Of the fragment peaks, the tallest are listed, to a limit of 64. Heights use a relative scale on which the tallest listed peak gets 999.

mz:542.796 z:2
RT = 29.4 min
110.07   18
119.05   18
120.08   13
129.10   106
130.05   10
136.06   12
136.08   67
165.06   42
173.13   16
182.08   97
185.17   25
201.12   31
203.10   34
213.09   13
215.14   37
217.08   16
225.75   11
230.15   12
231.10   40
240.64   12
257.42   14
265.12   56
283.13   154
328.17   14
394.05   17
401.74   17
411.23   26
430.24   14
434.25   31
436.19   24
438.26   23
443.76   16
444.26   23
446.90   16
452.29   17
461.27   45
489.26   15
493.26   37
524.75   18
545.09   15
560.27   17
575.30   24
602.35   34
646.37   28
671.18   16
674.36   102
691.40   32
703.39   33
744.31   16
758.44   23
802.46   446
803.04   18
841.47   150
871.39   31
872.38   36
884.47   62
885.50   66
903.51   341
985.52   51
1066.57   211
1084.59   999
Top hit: VTSRMVKTY 0.99
Molecular formula: C47H81N13O14S
Calculated mass: 1083.5747 Da
Explained intensity: 67%
Organism: Homo sapiens
Peak assignments:
182.08,y1+
283.13,y2+
411.23,y3+
884.47,y7+
985.52,y8+
493.26,y8++
201.12,b2+
444.26,b4+
575.30,b5+
674.36,b6+
802.46,b7+
401.74,b7++
903.51,b8+
265.12,y2-H2O+
885.50,b8-H2O+
173.13,a2+
646.37,a6+
1084.59,p+
230.15,KT internal
136.08,immonium Y

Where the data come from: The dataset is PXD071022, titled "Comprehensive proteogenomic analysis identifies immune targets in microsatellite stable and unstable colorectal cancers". The sample was sourced from Homo sapiens. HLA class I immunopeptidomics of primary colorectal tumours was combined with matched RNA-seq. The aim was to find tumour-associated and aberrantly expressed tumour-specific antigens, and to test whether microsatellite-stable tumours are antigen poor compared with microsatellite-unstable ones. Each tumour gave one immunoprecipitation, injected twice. Sample details: material: primary tumor tissue (large intestine); clinical group: colorectal adenocarcinoma; extract: HLA class I peptides (W6/32 immunoprecipitation). Undigested sample; no protease applied. Analysis was carried out on Orbitrap Ascend.